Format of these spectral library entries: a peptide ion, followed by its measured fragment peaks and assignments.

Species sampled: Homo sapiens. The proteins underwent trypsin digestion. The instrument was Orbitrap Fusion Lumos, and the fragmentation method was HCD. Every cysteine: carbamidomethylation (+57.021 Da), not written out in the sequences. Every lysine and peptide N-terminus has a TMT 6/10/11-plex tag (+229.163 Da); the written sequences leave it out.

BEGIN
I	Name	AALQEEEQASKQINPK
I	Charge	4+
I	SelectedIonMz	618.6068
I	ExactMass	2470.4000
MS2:
110.071 [11]  120.081 [5]  147.113 [5]  175.119 [7]  178.323 [15]  195.077 [4]  207.113 [7]  213.087 [6]  230.170 [59] [whole tag]  231.096 [4] [int. EE-CO]
237.168 [14] [y2++]  240.098 [12] [int. QE-H2O]  241.082 [31] [int. EE-H2O]  258.108 [10] [int. QE]  259.092 [17] [int. EE]  277.163 [8]  301.208 [13] [b1]  307.197 [12]  313.244 [6]  330.270 [5]
344.251 [5] [a2]  352.115 [7]  370.125 [5]  371.719 [12]  372.245 [42] [b2]  376.276 [44] [y1]  386.261 [9]  427.287 [12] [int. SK-H2O]  436.242 [6]  445.298 [8] [int. SK]
462.323 [5]  473.329 [100] [y2]  485.329 [80] [b3]  498.324 [6] [int. ASK-H2O]  502.355 [14]  516.339 [5] [int. ASK]  533.365 [5]  534.785 [5]  545.359 [7]  569.363 [5] [y3-H2O]
573.356 [17] [int. SKQ]  584.021 [9]  585.390 [6] [a4]  587.372 [42] [y3]  593.891 [7]  598.345 [7]  600.806 [5]  613.388 [69] [b4]  616.381 [7]  628.390 [7] [y7-NH3++]
636.906 [28] [y7++]  637.408 [30] [y7++ M+1]  644.394 [13] [int. QASK]  663.909 [5] [y8-NH3++]  672.425 [29] [y8++]  672.928 [37] [y8++ M+1]  685.346 [5]  689.475 [5]  700.451 [11] [y4]  714.441 [9]
725.403 [8] [b5-NH3]  727.941 [10] [y9-NH3++]  728.443 [10] [y9-NH3++ M+1]  736.456 [15] [y9++]  736.955 [28]  742.430 [49] [b5]  752.292 [4]  755.425 [4]  756.427 [4]  773.449 [5]
792.465 [9] [y10-NH3++]  793.458 [6]  800.482 [8]  800.976 [12] [y10++]  801.477 [23] [y10++ M+1]  809.458 [5]  814.445 [6]  822.458 [7] [b11++]  822.958 [14]  828.507 [5] [y5]
829.499 [4]  831.472 [4]  843.474 [6] [a6]  849.505 [6]  850.991 [6]  854.453 [5] [b6-NH3]  856.995 [4]  865.996 [8]  871.479 [33] [b6]  877.990 [5]
886.486 [10] [b12++]  887.483 [14]  904.425 [5]  930.509 [6]  978.464 [6]  1000.526 [20] [b7]  1080.581 [6]  1081.603 [8]  1082.592 [8]  1129.602 [5]
END
Conf.: secure

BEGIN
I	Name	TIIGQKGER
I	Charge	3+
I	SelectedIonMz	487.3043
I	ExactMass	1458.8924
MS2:
112.087 [3] [Imm-R-NH3]  115.086 [5]  116.070 [5]  120.081 [5]  136.076 [6]  146.072 [2]  158.092 [16] [y1-NH3]  159.076 [3]  173.149 [7]  175.119 [59] [y1]
175.156 [5]  175.978 [3]  178.317 [6]  178.336 [8]  185.798 [2]  186.153 [4]  188.159 [5]  230.144 [3]  230.170 [63] [whole tag]  245.124 [4]
262.150 [5]  273.211 [3]  287.193 [5]  301.209 [5]  303.223 [7] [a1]  326.144 [3]  331.218 [22] [b1]  355.171 [4]  358.231 [5]  361.186 [5] [y3]
373.186 [3]  376.278 [4]  386.264 [5]  400.276 [6]  416.311 [6] [a2]  426.295 [3] [b2-H2O]  443.314 [8]  444.302 [42] [b2]  452.266 [9] [y6++]  459.325 [3]
469.297 [5]  471.314 [24]  472.298 [4]  472.629 [9]  478.298 [8]  481.301 [12] [parent-H2O+++]  508.808 [12] [y7++]  536.369 [8]  550.367 [15] [b6++]  556.386 [3]
557.385 [17] [b3]  565.348 [17] [y8++]  578.874 [12] [b7++]  584.397 [22]  614.409 [11] [b4]  615.872 [17]  629.398 [19]  630.381 [3]  630.878 [5]  631.433 [3]
634.381 [4] [b8-H2O++]  642.887 [6]  643.393 [31] [b8++]  644.385 [11]  651.390 [14]  651.892 [48]  652.393 [87]  652.896 [100]  658.401 [4]  660.357 [4]
673.401 [11]  701.415 [9] [y4-NH3]  712.454 [12]  742.462 [7] [b5]  744.438 [9]  759.489 [7]  799.467 [4]  815.474 [4]  816.476 [25]  817.478 [25]
861.490 [4]  886.487 [11] [y6-NH3]  903.517 [11] [y6]  927.576 [3]  974.576 [5]  1016.600 [9] [y7]  1039.559 [3]  1075.628 [7]  1102.672 [3]  1103.671 [3]
1128.632 [3]  1129.676 [8] [y8]  1130.653 [8]  1132.654 [6]  1133.625 [3]  1143.646 [4]  1145.646 [13]  1147.651 [16]  1149.664 [24]  1151.660 [11]
END
Conf.: secure

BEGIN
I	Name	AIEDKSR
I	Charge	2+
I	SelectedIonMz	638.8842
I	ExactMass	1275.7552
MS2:
110.071 [1]  123.381 [1]  124.401 [1]  124.512 [2]  124.735 [1]  134.363 [1]  152.668 [1]  155.126 [4]  156.122 [4]  157.107 [2] [y1-H2O]
157.132 [4]  158.132 [2]  173.150 [3]  175.118 [12] [y1]  175.156 [3]  178.334 [7]  180.835 [1]  188.158 [4]  230.169 [41] [whole tag]  262.151 [3] [y2]
273.212 [10] [a1]  301.207 [25] [b1]  310.208 [11]  311.034 [2]  367.722 [4] [y4++]  376.278 [4]  386.295 [5] [a2]  414.291 [8] [b2]  463.305 [4]  465.288 [2]
488.782 [2] [y6++]  508.314 [4] [b5++]  515.334 [2] [a3]  524.305 [2]  537.833 [2]  543.333 [13] [b3]  551.820 [9]  552.814 [3]  559.375 [7]  560.333 [13]
560.833 [44]  586.365 [2]  599.867 [2]  602.380 [9] [y3-NH3]  608.868 [44]  617.873 [11]  619.409 [41] [y3]  621.361 [3]  621.854 [4]  623.879 [3]
629.879 [26] [parent-H2O++]  630.371 [100] [parent-NH3++]  630.496 [2]  658.361 [41] [b4]  674.401 [3]  675.390 [2]  679.382 [2]  717.409 [5] [y4-NH3]  734.435 [12] [y4]  803.452 [2]
846.446 [2] [y5-NH3]  863.474 [10] [y5]  916.523 [2]  945.523 [2]  946.501 [3]  959.523 [2] [y6-NH3]  962.528 [3]  964.538 [5]  966.532 [3]  976.560 [17] [y6]
987.578 [3]  1015.619 [2] [b5]  1030.575 [4]  1047.595 [19]  1058.615 [3]  1059.601 [5]  1060.599 [6]  1061.620 [4]  1077.605 [2]  1084.602 [2]
1085.583 [3]  1087.585 [2]  1101.615 [9]  1102.613 [25]  1104.618 [19]  1118.628 [13]  1119.636 [61]  1120.355 [3]  1120.637 [65]
END
Conf.: secure

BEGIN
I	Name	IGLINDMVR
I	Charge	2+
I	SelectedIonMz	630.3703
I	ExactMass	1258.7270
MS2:
110.071 [14]  112.087 [2] [Imm-R-NH3]  120.081 [8]  136.076 [3]  142.098 [2]  147.113 [3]  155.081 [2]  158.092 [6] [y1-NH3]  159.091 [3]  173.129 [2]
173.150 [3]  175.119 [37] [y1]  175.156 [2]  178.323 [15]  178.342 [2]  186.153 [2]  188.160 [2]  197.129 [2]  199.181 [4]  200.140 [3]
203.121 [3]  208.096 [2]  214.155 [3]  225.124 [10]  230.078 [4]  230.171 [52] [whole tag]  230.197 [2]  231.117 [2]  239.113 [2]  242.150 [59]
248.158 [2]  248.182 [2]  254.151 [3]  257.161 [8] [y2-NH3]  274.187 [3] [y2]  315.260 [16] [a1]  343.162 [3] [int. IND]  343.255 [17] [b1]  355.235 [26]  361.118 [2] [int. NDM]
376.278 [6]  379.209 [2]  388.201 [3] [y3-NH3]  396.695 [5]  400.277 [9] [b2]  405.229 [43] [y3]  414.181 [3]  428.261 [4]  456.339 [3]  485.367 [6] [a3]
503.230 [2] [y4-NH3]  513.361 [23] [b3]  520.255 [3] [y4]  522.214 [3]  539.233 [2]  569.423 [3]  570.427 [3]  590.277 [2]  617.273 [3] [y5-NH3]  617.668 [2]
621.371 [4] [parent-H2O++]  621.859 [5] [parent-NH3++]  626.445 [15] [b4]  634.301 [5] [y5]  663.360 [2]  695.331 [4]  697.482 [5]  698.485 [7]  701.372 [2]  732.350 [3]
740.490 [5] [b5]  747.381 [8] [y6]  774.388 [2]  775.358 [8]  783.532 [2]  792.383 [100]  811.568 [4]  832.460 [4]  838.483 [3] [b6-NH3]  855.515 [67] [b6]
856.500 [2]  860.467 [4] [y7]  900.464 [2] [y8-NH3]  905.469 [13]  917.488 [44] [y8]  940.609 [3]  941.611 [3]  958.554 [2]  986.554 [18] [b7]  1018.550 [24]
1030.571 [15]  1032.560 [3]  1057.641 [3]  1085.609 [9]  1086.586 [3]  1087.590 [6]  1101.613 [3]  1102.611 [23]  1103.609 [32]  1104.619 [45]
END
Conf.: secure

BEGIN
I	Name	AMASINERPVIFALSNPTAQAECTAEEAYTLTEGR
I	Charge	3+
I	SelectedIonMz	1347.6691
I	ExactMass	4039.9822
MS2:
138.055 [7]  149.775 [9]  149.811 [17]  149.822 [8]  163.405 [6]  174.217 [6]  175.118 [16] [y1]  178.325 [74]  199.108 [7] [int. PT]  207.580 [6]
230.170 [46] [whole tag]  232.140 [41] [y2]  252.134 [10]  273.212 [17] [a1]  301.207 [34] [b1]  322.830 [8]  361.185 [11] [y3]  398.204 [19] [int. PTAQ]  432.248 [30] [b2]  462.232 [19] [y4]
469.240 [8] [int. PTAQA]  503.284 [25] [b3]  551.798 [16] [b8++]  575.311 [11] [y5]  590.317 [14] [b4]  641.349 [15] [b10-NH3++]  676.362 [30] [y6]  692.909 [10]  697.897 [12]  706.402 [15] [b11++]
779.933 [31] [b12++]  815.452 [36] [b13++]  817.444 [14] [b6]  839.426 [18] [y7]  858.001 [12]  871.995 [34] [b14++]  895.501 [11]  896.527 [12]  907.001 [13] [b15-NH3++]  910.462 [50] [y8]
915.510 [41] [b15++]  924.525 [8]  946.486 [16] [b7]  958.023 [9]  958.523 [18]  959.041 [10]  963.523 [23] [b16-H2O++]  972.532 [96] [b16++]  1021.557 [20]  1039.507 [26] [y9]
1040.493 [10]  1049.551 [8]  1049.992 [13]  1058.084 [16]  1063.074 [18] [b18-NH3++]  1071.584 [30] [b18++]  1072.081 [53] [b18++ M+1]  1085.562 [21] [b8-NH3]  1098.087 [16] [b19-H2O++]  1102.600 [9]
1107.102 [16] [b19++]  1107.602 [31] [b19++ M+1]  1115.596 [10]  1150.533 [10] [y10-H2O]  1157.152 [11]  1163.125 [10]  1168.548 [27] [y10]  1170.620 [10]  1171.132 [30] [b20++]  1171.628 [51] [b20++ M+1]
1206.672 [14]  1207.147 [24]  1239.584 [24] [y11]  1271.661 [31]  1272.187 [12]  1281.681 [10] [b10-NH3]  1327.642 [11]  1333.356 [11]  1333.658 [29]  1336.334 [14]
1340.626 [20] [y12]  1342.323 [100]  1388.188 [11]  1500.650 [18] [y13]  1501.690 [21]  1549.212 [11]  1630.724 [13]  1683.760 [11]  1700.780 [12]
END
Conf.: secure